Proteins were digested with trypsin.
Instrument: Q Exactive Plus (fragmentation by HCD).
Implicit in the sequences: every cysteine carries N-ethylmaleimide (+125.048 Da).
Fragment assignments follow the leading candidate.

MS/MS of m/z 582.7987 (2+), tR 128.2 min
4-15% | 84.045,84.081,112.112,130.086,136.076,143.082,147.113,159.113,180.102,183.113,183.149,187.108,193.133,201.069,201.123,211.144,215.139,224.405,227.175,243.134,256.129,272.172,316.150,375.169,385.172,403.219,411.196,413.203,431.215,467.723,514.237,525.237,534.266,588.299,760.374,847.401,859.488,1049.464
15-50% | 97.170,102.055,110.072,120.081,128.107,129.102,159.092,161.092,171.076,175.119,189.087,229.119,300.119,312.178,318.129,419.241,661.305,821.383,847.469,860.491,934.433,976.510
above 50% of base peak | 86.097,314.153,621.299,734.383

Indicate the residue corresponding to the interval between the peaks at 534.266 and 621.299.
Subtraction gives 87.033, which matches the residue mass of serine (S) (87.032).

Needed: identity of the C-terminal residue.
Arginine, symbol R.

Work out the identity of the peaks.
175.119	y1
272.172	y2
419.241	y3
534.266	y4
621.299	y5
734.383	y6
847.469	y7
976.510	y8
189.087	b2
318.129	b3
431.215	b4
171.076	b2-H2O
300.119	b3-H2O
413.203	b4-H2O
161.092	a2
403.219	a4
183.113	int. LS-H2O
201.123	int. LS
215.139	int. EI-CO
227.175	int. IL
243.134	int. EI
316.150	int. LSD
84.045	Imm-E-H2O
86.097	Imm-L/I
102.055	Imm-E
120.081	Imm-F

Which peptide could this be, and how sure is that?
TSEILSDFPR, 0.99

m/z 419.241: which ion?
Ion: y3. m/z: 419.241. Corresponds to the last 3 residues (FPR), charge 1+.

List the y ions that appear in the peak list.
y1, y2, y3, y4, y5, y6, y7 and y8.